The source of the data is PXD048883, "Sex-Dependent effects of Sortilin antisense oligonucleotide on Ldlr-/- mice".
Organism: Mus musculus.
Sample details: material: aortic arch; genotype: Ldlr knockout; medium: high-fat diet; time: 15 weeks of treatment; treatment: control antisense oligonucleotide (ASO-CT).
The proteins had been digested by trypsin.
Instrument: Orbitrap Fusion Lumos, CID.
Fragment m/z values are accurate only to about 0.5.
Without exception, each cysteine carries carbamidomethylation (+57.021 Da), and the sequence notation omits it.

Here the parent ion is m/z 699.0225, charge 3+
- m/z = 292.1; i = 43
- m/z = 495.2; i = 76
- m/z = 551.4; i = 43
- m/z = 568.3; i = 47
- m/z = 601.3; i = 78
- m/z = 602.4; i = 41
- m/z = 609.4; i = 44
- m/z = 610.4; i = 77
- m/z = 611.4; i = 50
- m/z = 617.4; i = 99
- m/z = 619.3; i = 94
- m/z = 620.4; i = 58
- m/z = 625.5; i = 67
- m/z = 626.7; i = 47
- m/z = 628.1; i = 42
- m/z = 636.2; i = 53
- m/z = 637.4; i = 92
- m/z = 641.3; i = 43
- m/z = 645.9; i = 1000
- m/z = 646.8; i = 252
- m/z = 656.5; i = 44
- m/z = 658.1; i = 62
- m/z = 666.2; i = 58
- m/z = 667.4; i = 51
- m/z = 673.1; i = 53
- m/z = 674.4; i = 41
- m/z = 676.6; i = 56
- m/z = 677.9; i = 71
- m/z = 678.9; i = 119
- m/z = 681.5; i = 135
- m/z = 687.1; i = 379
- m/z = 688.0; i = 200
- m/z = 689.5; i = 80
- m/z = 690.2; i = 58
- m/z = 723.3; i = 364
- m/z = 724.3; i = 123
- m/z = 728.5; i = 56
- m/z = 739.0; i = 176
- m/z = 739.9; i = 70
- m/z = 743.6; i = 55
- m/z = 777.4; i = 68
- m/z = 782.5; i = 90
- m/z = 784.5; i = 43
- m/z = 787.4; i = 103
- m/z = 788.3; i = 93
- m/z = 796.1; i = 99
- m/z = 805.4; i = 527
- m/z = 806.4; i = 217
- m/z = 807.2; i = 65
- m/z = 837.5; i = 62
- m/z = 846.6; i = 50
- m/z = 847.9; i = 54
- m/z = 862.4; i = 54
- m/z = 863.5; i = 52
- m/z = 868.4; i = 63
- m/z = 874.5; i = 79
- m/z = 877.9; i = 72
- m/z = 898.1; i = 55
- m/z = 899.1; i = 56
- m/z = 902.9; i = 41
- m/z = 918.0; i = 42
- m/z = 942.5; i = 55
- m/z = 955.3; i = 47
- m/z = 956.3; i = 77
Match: YQITLWGPEGNILDYANK (fairly high)
PTMs: none
Molecular formula: C97H143N23O29
Error: +1.7 ppm
Matched intensity: 50%
From protein: Alpha-N-acetylglucosaminidase (Naglu, O88325)
Protein positions: 642-659
Observed mass: 2094.046 Da
Assignments: 495.2 (y4) | 723.3 (y6) | 617.4 (y11(2+)) | 645.9 (y12(2+)) | 739.0 (y13(2+)) | 292.1 (b2) | 619.3 (b5) | 805.4 (b6) | 862.4 (b7) | 687.1 (b12(2+)) | 601.3 (b5-H2O) | 787.4 (b6-H2O) | 602.4 (b5-H2O 13C) | 724.3 (y6 13C) | 806.4 (b6 13C)